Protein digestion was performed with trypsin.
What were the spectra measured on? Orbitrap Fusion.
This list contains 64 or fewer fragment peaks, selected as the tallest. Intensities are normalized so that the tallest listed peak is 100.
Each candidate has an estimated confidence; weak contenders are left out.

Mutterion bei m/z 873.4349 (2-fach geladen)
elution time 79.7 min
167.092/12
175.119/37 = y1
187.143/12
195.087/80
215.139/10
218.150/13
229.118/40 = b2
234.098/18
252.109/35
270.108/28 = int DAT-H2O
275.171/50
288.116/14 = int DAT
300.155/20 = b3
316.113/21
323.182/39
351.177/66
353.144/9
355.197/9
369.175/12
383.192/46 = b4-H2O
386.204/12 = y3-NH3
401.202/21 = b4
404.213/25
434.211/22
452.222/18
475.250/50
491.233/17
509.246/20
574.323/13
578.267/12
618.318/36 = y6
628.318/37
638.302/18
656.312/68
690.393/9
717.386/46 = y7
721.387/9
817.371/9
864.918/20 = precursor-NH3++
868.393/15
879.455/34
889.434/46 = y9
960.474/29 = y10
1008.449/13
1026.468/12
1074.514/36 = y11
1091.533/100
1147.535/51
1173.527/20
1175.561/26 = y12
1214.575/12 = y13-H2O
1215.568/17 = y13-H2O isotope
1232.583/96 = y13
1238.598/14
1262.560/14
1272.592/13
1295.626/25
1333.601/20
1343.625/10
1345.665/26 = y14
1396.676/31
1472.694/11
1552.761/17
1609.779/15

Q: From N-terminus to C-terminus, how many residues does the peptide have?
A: 18 residues.

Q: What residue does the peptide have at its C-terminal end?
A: R (arginine).

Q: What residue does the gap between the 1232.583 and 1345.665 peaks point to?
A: They sit 113.082 apart, and that matches leucine or isoleucine (L/I) (residue mass 113.084).

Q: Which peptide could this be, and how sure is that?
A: LDATLGTNAGDVGGTLDR
Estimated confidence: confident
Another precursor seems to contribute: HGGVTGFPDGTFVAEGAK [z=2] - b2 195.087, y2 218.150, b3 252.109, y3 275.171, b4 351.177, y4 404.213, b5 452.222, y5 475.250, b6 509.246, b7 656.312, y7 721.387, b9 868.393, y9 879.455, y11 1091.533, b12 1173.527, y12 1238.598, b13 1272.592, y13 1295.626, b14 1343.625, y14 1396.676, y16 1552.761, y17 1609.779